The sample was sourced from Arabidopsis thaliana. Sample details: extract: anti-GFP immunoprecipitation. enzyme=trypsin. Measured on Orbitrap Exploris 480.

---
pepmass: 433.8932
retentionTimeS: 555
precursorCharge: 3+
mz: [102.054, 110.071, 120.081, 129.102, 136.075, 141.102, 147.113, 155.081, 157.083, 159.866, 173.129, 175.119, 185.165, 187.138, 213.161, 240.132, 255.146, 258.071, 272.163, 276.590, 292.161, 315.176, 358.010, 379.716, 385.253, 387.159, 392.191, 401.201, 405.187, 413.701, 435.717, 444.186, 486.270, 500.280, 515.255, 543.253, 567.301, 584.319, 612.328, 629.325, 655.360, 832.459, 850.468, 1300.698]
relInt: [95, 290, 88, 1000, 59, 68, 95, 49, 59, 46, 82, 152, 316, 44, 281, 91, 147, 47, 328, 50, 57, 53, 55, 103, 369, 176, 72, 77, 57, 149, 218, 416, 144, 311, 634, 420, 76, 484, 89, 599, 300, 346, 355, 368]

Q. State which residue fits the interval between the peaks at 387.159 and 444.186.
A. That is a gap of 57.027, so it matches glycine (G) (residue mass 57.021).

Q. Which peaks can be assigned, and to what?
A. 102.054 = immonium E, 175.119 = y1+, 255.146 = y2-NH3+, 385.253 = y3+, 387.159 = b3+, 392.191 = b7-NH3++, 444.186 = b4+, 500.280 = y4+, 515.255 = a5+, 543.253 = b5+, 629.325 = y5+

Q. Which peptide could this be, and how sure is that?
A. RDN[+0.9840]GVKEDIPR
Chance of being right: 95%

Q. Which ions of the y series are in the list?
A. y1, y3, y4 and y5.

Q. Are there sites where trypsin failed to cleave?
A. Yes, 2; the enzyme did not cut after R1 and K6.